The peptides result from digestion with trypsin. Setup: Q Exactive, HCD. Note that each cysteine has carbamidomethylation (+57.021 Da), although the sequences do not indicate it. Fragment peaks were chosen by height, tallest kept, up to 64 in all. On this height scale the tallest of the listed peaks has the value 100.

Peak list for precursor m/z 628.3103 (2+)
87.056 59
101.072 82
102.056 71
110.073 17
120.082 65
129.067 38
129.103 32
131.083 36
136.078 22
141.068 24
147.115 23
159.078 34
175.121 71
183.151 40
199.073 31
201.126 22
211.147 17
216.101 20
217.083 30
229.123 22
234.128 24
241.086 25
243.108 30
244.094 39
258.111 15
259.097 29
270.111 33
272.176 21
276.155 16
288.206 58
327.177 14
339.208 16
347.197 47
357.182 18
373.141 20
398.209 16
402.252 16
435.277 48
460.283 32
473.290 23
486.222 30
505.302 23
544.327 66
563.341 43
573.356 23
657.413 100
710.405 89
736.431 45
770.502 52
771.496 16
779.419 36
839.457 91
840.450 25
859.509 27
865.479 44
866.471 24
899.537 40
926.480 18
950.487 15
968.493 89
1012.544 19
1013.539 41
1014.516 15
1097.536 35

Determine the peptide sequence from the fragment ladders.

The precursor m/z of 628.3103 at charge 2+ translates to a neutral mass of 1254.606 Da.

From a start of water plus a proton (19.018), the y ions read from the C-terminal end:
y1 175.121: +156.103 = R
y2 288.206: +113.085 = L/I
y3 435.277: +147.071 = F
y4 563.341: +128.064 = Q
y5 710.405: +147.064 = F
y6 839.457: +129.052 = E
y7 968.493: +129.036 = E
y8 1097.536: +129.043 = E
MH+ - last y ion: 158.08 = a gap that could be A + S, or G + T

Combined: {158.08}EEEFQFLR. These steps give only the mass of each gap. Leu and Ile weigh the same, so both are written L.

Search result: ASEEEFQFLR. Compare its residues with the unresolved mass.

AS accounts for the 158.08 gap (calc. 158.069).
Peptide mass: 1254.588 Da (calculated).

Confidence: almost certain
Peak labels:
  175.121 y1
  288.206 y2
  435.277 y3
  563.341 y4
  710.405 y5
  839.457 y6
  968.493 y7
  1097.536 y8
  159.078 b2
  347.197 y5-NH3 2+
  950.487 y7-H2O
  141.068 b2-H2O
  270.111 b3-H2O
  131.083 a2
  101.072 immonium Q
  102.056 immonium E
  120.082 immonium F